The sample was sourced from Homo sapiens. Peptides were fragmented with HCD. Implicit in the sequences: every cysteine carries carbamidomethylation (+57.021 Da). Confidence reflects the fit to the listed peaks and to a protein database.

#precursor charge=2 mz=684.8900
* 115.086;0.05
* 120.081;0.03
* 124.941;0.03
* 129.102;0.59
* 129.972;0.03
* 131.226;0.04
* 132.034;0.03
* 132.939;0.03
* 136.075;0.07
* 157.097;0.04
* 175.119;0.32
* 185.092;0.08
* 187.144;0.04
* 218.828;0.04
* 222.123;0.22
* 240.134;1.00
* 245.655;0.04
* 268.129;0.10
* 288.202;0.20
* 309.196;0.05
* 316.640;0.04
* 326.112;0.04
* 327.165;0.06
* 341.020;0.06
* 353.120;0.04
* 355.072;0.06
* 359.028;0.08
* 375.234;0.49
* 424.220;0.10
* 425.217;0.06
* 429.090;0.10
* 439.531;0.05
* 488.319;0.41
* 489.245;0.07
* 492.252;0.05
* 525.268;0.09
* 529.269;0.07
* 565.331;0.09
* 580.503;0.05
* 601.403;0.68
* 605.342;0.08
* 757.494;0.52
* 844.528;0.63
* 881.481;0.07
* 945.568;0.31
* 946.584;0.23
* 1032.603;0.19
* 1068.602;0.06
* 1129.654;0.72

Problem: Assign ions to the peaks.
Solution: y1 +R (175.12) | y2 +I (288.20) | y3 +S (375.23) | y4 +L (488.32) | y5 +I (601.40) | y7 +GV (757.49) | y8 +S (844.53) | y9 +T (945.57) | y10 +S (1032.60) | y11 +P (1129.65) | y11 2+ (565.33) | b2 +[Gln->pyro-Glu]-QK (240.13) | b4 +PS (424.22) | b5 +T (525.27) | b9 (881.48) | b2-H2O (222.12) | a3 (309.20) | GV-CO internal (129.10) | GV internal (157.10) | PS internal (185.09)

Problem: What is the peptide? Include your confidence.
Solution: [Gln->pyro-Glu]-QKPSTSGVILSIR (confidence 90%)

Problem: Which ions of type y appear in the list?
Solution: y1, y2, y3, y4, y5, y7, y8, y9, y10 and y11.